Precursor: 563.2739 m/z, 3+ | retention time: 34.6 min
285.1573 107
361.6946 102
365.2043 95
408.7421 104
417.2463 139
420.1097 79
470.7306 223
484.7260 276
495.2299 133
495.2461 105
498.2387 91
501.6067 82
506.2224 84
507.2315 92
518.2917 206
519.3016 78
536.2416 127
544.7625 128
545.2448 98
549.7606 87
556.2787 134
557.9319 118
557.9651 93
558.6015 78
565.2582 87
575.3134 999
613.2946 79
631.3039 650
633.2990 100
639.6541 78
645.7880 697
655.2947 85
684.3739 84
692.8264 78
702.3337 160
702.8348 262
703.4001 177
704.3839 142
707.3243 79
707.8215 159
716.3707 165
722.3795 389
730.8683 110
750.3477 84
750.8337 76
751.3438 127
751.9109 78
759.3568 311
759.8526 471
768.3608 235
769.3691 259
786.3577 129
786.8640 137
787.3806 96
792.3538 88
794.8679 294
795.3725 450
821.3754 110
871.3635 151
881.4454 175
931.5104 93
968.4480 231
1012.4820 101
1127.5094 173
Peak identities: 631.3039 y6+, 768.3608 y7+, 881.4454 y8+, 1012.4820 y9+, 1127.5094 y10+, 645.7880 y11++, 702.3337 y12++, 759.3568 y13++, 794.8679 y14++, 285.1573 b3+, 613.2946 y6-H2O+, 750.3477 y7-H2O+, 751.3438 y7-NH3+, 498.2387 y9-NH3++, 750.8337 y13-NH3++, 786.3577 y14-NH3++, 506.2224 internal-NLYD, 702.8348 y12++ iso1, 759.8526 y13++ iso1, 786.8640 y14-NH3++ iso1, 795.3725 y14++ iso1
Proposed peptide: VANLYDMLHPNASDK (very strong, 99%)
Theoretical neutral mass: 1686.8036 Da
Precursor error: -2.2 ppm
Intensity explained: 43%
Precursor neutral mass: 1686.800 Da
Order not shown by the fragments: P10-K15

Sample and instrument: The sample under study is from Flavobacterium sp. F52. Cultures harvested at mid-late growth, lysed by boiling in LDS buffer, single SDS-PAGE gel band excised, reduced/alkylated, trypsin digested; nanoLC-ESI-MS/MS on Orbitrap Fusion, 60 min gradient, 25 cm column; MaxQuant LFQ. Recorded for this sample: strain: DSM2064 (UW101); material: whole cells; medium: minimal A medium with xyloglucan. Proteins were digested with trypsin. Spectra were acquired on Orbitrap Fusion.